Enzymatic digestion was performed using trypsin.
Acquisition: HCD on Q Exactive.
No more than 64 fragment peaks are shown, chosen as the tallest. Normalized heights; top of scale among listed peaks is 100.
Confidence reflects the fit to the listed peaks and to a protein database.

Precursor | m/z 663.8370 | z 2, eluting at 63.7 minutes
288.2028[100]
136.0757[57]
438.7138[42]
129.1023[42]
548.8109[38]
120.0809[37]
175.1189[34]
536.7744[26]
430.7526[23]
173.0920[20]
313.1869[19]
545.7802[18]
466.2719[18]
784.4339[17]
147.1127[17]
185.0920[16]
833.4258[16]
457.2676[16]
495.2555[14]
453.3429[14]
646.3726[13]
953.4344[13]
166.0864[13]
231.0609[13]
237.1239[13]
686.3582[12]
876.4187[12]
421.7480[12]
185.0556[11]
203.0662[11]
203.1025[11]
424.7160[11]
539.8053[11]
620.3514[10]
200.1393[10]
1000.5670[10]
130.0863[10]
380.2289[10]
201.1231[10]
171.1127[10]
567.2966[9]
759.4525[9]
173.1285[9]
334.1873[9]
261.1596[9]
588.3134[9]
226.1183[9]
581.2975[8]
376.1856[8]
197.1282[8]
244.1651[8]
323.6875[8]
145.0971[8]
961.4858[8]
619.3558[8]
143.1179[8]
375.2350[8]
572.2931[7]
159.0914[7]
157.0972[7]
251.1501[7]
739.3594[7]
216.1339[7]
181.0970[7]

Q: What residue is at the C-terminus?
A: Phenylalanine [F].

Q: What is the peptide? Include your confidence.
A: DDPSKPVHLTAF [secure, 99%]

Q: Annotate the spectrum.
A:
166.09 → y1
237.12 → y2
588.31 → y5
784.43 → y7
548.81 → y10^2
231.06 → b2
739.36 → b7
876.42 → b8
438.71 → b8^2
495.26 → b9^2
545.78 → b10^2
581.30 → b11^2
539.81 → y10-18^2
536.77 → b10-18^2
572.29 → b11-18^2
203.07 → a2
313.19 → int(PSK)
334.19 → int(PVH)
619.36 → int(PVHLTA)
120.08 → imm F